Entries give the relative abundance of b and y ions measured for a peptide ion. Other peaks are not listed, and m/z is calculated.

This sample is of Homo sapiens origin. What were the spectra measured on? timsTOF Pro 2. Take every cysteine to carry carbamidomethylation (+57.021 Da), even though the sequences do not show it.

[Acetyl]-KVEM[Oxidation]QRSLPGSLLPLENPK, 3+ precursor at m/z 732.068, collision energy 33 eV
	358.208,32.1 (y3)
	487.251,32.9 (y4)
	600.335,32.9 (y5)
	797.935,81.9 (b14(2+))
	854.477,44.3 (b15(2+))
	917.451,34.4 (b7)
	918.998,38.3 (b16(2+))
	963.012,25.4 (y17(2+))
	976.019,100.0 (b17(2+))

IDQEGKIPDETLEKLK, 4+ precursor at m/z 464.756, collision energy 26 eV
	357.177,35.8 (b3)
	366.237,47.4 (y6(2+))
	388.292,54.3 (y3)
	441.240,79.2 (b8(2+))
	517.334,52.6 (y4)
	536.798,100.0 (y9(2+))
	593.340,64.7 (y10(2+))
	630.419,40.5 (y5)
	657.387,52.0 (y11(2+))
	671.336,61.9 (b6)
	685.898,51.5 (y12(2+))
	731.466,40.5 (y6)
	784.420,68.8 (b7)
	798.909,41.6 (b14(2+))
	975.536,26.6 (y8)
	1072.589,63.6 (y9)

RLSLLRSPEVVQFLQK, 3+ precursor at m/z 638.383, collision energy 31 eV
	275.171,35.2 (y2)
	413.767,64.8 (b7(2+))
	526.814,42.9 (b9(2+))
	535.324,30.6 (y4)
	544.311,56.6 (y9(2+))
	576.348,67.1 (b10(2+))
	583.393,20.5 (b5)
	625.883,4.6 (b11(2+))
	663.382,27.9 (y5)
	689.912,58.9 (b12(2+))
	762.451,35.2 (y6)
	763.446,100.0 (b13(2+))
	819.988,64.8 (b14(2+))
	861.519,22.4 (y7)
	879.020,50.2 (y15(2+))
	884.017,53.9 (b15(2+))
	1087.615,27.9 (y9)

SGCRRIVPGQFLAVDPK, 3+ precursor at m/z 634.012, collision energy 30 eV
	244.166,49.4 (y2)
	359.193,32.4 (y3)
	529.298,38.2 (y5)
	556.293,48.1 (b10(2+))
	721.888,26.6 (b13(2+))
	771.422,48.6 (b14(2+))
	828.936,90.0 (b15(2+))
	829.446,100.0 (b7)
	877.462,41.1 (b16(2+))

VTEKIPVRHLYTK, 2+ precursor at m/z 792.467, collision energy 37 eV
	248.160,66.4 (y2)
	458.261,78.2 (b4)
	524.308,87.4 (y4)
	571.345,69.7 (b5)
	661.367,67.2 (y5)
	817.468,100.0 (y6)
	916.536,47.1 (y7)
	923.567,46.2 (b8)
	1013.589,68.1 (y8)
	1126.673,55.5 (y9)
	1254.768,32.8 (y10)

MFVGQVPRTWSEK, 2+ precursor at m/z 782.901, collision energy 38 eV
	279.116,96.4 (b2)
	363.187,39.6 (y3)
	378.185,80.2 (b3)
	563.265,19.8 (b5)
	662.333,84.7 (b6)
	903.468,94.6 (y7)
	915.487,100.0 (b8)
	1002.537,71.2 (y8)
	1130.595,86.5 (y9)
	1187.617,75.7 (y10)
	1202.614,60.4 (b10)
	1286.685,37.8 (y11)
	1289.646,47.8 (b11)
	1418.688,45.9 (b12)
	1433.754,33.3 (y12)

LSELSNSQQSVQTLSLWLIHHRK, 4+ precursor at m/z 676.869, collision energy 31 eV
	330.166,25.3 (b3)
	440.273,21.6 (y3)
	443.250,26.0 (b4)
	530.282,15.1 (b5)
	551.835,24.8 (y8(2+))
	577.332,17.1 (y4)
	595.351,100.0 (y9(2+))
	644.325,39.2 (b6)
	651.893,2.5 (y10(2+))
	702.417,67.2 (y11(2+))
	731.357,15.4 (b7)
	766.446,25.6 (y12(2+))
	803.500,30.5 (y6)
	815.981,35.0 (y13(2+))
	859.416,29.3 (b8)
	859.497,28.3 (y14(2+))
	923.526,34.3 (y15(2+))
	987.474,17.9 (b9)
	989.579,17.1 (y7)
	1031.071,26.0 (y17(2+))
	1074.506,13.6 (b10)
	1302.779,15.1 (y10)

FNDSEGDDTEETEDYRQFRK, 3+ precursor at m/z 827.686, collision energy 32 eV
	262.119,22.2 (b2)
	377.146,36.7 (b3)
	449.256,43.6 (y6(2+))
	571.291,39.7 (y8(2+))
	593.220,28.2 (b5)
	750.857,100.0 (y11(2+))
	858.895,45.3 (y13(2+))
	880.296,22.6 (b8)
	916.408,64.6 (y14(2+))
	944.919,35.5 (y15(2+))
	1009.440,31.2 (y16(2+))
	1012.532,25.6 (y7)
	1052.956,28.2 (y17(2+))
	1110.470,73.5 (y18(2+))
	1167.491,31.6 (y19(2+))
	1167.973,35.5 (b19(2+))

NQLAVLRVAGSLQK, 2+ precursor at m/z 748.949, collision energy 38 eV
	243.109,63.9 (b2)
	356.193,75.5 (b3)
	388.255,49.7 (y3)
	427.230,78.7 (b4)
	526.298,7.1 (b5)
	532.309,73.5 (y5)
	603.346,47.1 (y6)
	795.484,19.4 (b7)
	858.516,72.3 (y8)
	894.552,60.0 (b8)
	965.589,40.6 (b9)
	971.600,28.4 (y9)
	1022.611,39.4 (b10)
	1070.668,32.3 (y10)
	1141.705,45.8 (y11)
	1222.727,61.3 (b12)
	1254.789,100.0 (y12)
	1350.785,32.3 (b13)

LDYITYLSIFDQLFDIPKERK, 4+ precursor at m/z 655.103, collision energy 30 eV
	229.118,23.9 (b2)
	303.214,19.0 (y2)
	385.748,22.7 (y6(2+))
	392.182,23.4 (b3)
	432.257,24.6 (y3)
	505.266,37.2 (b4)
	516.795,25.0 (y8(2+))
	560.352,20.1 (y4)
	573.338,34.4 (y9(2+))
	606.313,32.1 (b5)
	637.367,29.5 (y10(2+))
	657.404,46.6 (y5)
	694.880,60.6 (y11(2+))
	768.414,100.0 (y12(2+))
	769.377,32.8 (b6)
	770.488,11.0 (y6)
	824.956,37.5 (y13(2+))
	868.473,83.3 (y14(2+))
	882.461,25.3 (b7)
	885.515,40.5 (y7)
	925.015,28.6 (y15(2+))
	969.493,16.2 (b8)
	1006.546,30.7 (y16(2+))
	1032.584,13.4 (y8)
	1057.070,25.0 (y17(2+))
	1082.577,8.0 (b9)
	1113.612,15.5 (y18(2+))
	1145.668,17.8 (y9)
	1388.753,10.8 (y11)

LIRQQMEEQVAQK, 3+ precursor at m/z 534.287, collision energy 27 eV
	320.200,26.3 (b5(2+))
	346.208,23.6 (y3)
	383.277,68.3 (b3)
	445.277,83.1 (y4)
	450.242,100.0 (b7(2+))
	511.335,56.7 (b4)
	573.336,66.2 (y5)
	578.793,44.6 (b9(2+))
	609.793,56.1 (y10(2+))
	628.327,89.8 (b10(2+))
	639.394,56.1 (b5)
	663.845,61.5 (b11(2+))
	687.843,50.7 (y11(2+))
	702.378,50.7 (y6)
	744.385,61.5 (y12(2+))
	770.434,7.4 (b6)
	831.421,77.1 (y7)
	899.477,60.2 (b7)
	962.461,57.4 (y8)
	1028.519,31.1 (b8)
	1156.578,44.6 (b9)
	1255.646,43.9 (b10)

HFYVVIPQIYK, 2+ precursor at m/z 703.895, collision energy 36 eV
	285.135,68.8 (b2)
	423.260,38.5 (y3)
	448.198,53.9 (b3)
	547.266,57.7 (b4)
	551.319,13.9 (y4)
	646.335,33.2 (b5)
	648.372,100.0 (y5)
	759.419,53.4 (b6)
	761.456,28.4 (y6)
	860.524,24.5 (y7)
	959.592,24.0 (y8)
	984.530,36.1 (b8)
	1097.614,23.6 (b9)
	1122.656,25.5 (y9)
	1269.724,30.3 (y10)

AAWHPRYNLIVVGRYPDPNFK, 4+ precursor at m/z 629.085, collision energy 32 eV
	329.161,40.0 (b3)
	466.220,35.6 (b4)
	498.744,51.2 (b8(2+))
	505.277,100.0 (y4)
	547.275,45.4 (y9(2+))
	555.286,64.4 (b9(2+))
	611.828,41.0 (b10(2+))
	646.343,67.3 (y11(2+))
	717.357,53.7 (y6)
	759.427,28.8 (y13(2+))
	880.420,32.7 (y7)
	897.981,49.3 (y15(2+))
	1053.555,49.3 (b18(2+))

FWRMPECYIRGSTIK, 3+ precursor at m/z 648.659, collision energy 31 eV
	260.197,15.4 (y2)
	334.155,26.4 (b2)
	424.200,18.8 (b6(2+))
	469.277,14.2 (y8(2+))
	490.256,21.6 (b3)
	504.215,21.6 (b7(2+))
	505.298,16.1 (y5)
	549.292,31.5 (y9(2+))
	585.747,18.8 (b8(2+))
	613.814,24.5 (y10(2+))
	621.297,17.8 (b4)
	642.289,19.2 (b9(2+))
	661.399,24.7 (y6)
	662.340,38.1 (y11(2+))
	727.860,24.7 (y12(2+))
	774.483,19.4 (y7)
	792.366,26.6 (b12(2+))
	805.911,22.6 (y13(2+))
	842.890,27.7 (b13(2+))
	847.392,14.4 (b6)
	899.432,100.0 (b14(2+))
	1007.423,7.0 (b7)
	1097.577,9.5 (y9)
	1283.570,7.8 (b9)